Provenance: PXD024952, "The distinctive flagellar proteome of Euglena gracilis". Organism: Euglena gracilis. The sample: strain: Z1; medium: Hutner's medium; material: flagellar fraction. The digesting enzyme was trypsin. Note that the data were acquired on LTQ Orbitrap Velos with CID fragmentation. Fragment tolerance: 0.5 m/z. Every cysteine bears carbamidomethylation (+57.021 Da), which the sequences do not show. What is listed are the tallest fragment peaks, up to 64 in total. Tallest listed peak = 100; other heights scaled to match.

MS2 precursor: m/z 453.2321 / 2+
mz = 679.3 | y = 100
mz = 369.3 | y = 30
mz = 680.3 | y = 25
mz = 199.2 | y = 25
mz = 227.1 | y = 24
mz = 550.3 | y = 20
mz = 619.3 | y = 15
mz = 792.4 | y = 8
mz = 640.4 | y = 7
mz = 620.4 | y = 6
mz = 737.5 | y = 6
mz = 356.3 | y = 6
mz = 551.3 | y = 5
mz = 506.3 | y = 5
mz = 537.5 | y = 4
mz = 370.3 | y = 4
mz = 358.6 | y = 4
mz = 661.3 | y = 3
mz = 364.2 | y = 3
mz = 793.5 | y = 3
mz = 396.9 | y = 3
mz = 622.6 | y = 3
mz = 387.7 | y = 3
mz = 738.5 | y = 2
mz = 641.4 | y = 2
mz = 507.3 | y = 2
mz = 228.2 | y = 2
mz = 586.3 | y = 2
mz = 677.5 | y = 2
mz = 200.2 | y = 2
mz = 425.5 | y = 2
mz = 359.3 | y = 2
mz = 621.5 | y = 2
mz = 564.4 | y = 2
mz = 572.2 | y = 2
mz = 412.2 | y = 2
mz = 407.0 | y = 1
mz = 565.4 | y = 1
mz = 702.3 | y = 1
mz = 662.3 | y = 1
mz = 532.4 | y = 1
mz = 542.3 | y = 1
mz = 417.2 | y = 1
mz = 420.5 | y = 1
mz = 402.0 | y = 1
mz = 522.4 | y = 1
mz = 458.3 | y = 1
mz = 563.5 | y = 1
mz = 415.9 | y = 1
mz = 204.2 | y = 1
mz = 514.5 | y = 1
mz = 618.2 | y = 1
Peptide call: LLEWCGK
Assignment confidence: 0.99
PTMs: only the fixed ones
Calculated mass: 904.4477 Da
Error: +2.2 ppm
Intensity explained: 63%
Bond coverage: 4 of 6
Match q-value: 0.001
Observed mass: 904.450 Da
Order not fixed by the main ion series: C5-K7
Peak assignments: 364.2: y3 +CGK; 550.3: y4 +W; 679.3: y5 +E; 792.4: y6 +L; 396.9: y6²⁺; 227.1: b2 +LL; 356.3: b3 +E; 661.3: y5-H2O; 199.2: a2; 551.3: y4 13C; 680.3: y5 13C; 793.5: y6 13C